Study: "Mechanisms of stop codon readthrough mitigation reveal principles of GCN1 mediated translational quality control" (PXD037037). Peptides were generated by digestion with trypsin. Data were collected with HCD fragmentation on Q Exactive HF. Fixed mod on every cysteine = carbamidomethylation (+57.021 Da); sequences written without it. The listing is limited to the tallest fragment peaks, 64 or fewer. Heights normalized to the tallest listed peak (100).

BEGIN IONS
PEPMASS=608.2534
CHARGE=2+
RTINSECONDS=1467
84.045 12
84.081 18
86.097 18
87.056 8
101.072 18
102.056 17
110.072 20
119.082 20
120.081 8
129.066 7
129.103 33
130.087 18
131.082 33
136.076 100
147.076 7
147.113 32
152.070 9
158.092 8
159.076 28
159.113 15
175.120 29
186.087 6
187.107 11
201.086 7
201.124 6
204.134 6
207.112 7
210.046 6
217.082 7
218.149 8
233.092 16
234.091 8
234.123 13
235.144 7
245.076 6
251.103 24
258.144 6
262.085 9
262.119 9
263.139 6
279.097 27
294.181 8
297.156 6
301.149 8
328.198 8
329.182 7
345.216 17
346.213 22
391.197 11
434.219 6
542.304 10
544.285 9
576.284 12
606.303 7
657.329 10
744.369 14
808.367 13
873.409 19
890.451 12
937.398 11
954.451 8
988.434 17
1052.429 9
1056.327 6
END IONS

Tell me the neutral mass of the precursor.
Neutral mass: 1214.492 Da; formula: (m/z − 1.00728) × 2.

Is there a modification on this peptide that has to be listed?
Yes. Modification(s): oxidation on M7.

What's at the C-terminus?
It is arginine (R).

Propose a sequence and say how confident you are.
YDESDNM(+15.99)AVR
P(correct): 0.99

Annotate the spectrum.
84.045 is E-H2O immonium | 87.056 is N immonium | 102.056 is E immonium | 136.076 is Y immonium | 158.092 is y1-NH3 | 175.120 is y1 | 251.103 is a2 | 279.097 is b2 | 328.198 is y3-NH3 | 542.304 is y5-CH4SO | 606.303 is y5 | 657.329 is y6-CH4SO | 808.367 is y7 | 873.409 is y8-CH4SO | 937.398 is y8 | 988.434 is y9-CH4SO | 1052.429 is y9

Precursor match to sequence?
The calculated m/z is 608.2510, so the error is +4.0 ppm.

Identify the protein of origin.
Probable mitochondrial import inner membrane translocase subunit tin-44 (tin-44, O02161, Caenorhabditis elegans), residues 240 to 249.

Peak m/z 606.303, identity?
m/z 606.303 corresponds to y5, i.e. the last 5 residues (NMAVR), charge 1+.